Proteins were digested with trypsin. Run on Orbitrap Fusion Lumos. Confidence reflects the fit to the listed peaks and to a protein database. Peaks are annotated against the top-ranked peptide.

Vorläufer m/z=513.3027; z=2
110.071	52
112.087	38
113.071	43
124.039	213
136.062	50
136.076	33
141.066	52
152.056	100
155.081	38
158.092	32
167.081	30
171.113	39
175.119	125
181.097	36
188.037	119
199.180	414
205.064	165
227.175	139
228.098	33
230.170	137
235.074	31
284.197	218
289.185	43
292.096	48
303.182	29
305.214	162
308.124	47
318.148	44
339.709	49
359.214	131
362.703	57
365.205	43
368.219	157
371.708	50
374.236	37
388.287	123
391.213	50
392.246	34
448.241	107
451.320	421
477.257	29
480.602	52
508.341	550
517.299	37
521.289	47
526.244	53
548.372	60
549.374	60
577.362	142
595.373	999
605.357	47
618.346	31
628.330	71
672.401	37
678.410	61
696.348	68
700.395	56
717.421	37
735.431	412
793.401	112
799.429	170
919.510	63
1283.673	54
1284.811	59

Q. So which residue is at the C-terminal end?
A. Lysine, symbol K.

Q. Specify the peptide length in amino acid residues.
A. It contains 7 residues.

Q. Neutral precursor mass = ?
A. The m/z less the proton mass (1.00728), all multiplied by 2, is 1024.591 Da.

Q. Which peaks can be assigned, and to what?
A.
451.320  y1 +K(+304.21)
508.341  y2 +G
595.373  y3 +S
371.708  y4++ +M(+15.99)
799.429  y5 +G
227.175  b2 +LL
284.197  b3 +G
577.362  y3-H2O
678.410  y4-CH4SO
339.709  y4-CH4SO++
362.703  y4-H2O++
735.431  y5-CH4SO
391.213  y5-H2O++
199.180  a2
171.113  LG internal
205.064  GM(+15.99) internal
235.074  M(+15.99)S internal
292.096  GM(+15.99)S internal
318.148  LGM(+15.99) internal
305.214  tag ion

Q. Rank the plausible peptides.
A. LLGM(+15.99)SGK(+304.21) [98%]

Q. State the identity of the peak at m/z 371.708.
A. The peak at m/z 371.708 is assigned to y4++, which represents the last 4 residues (MSGK), charge 2+.

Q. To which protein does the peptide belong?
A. Nucleophosmin (Npm1, Q61937), residues 135 to 141.

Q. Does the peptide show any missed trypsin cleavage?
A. Count: 0.

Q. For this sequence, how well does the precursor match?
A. Computed m/z 513.3029, giving -0.3 ppm error.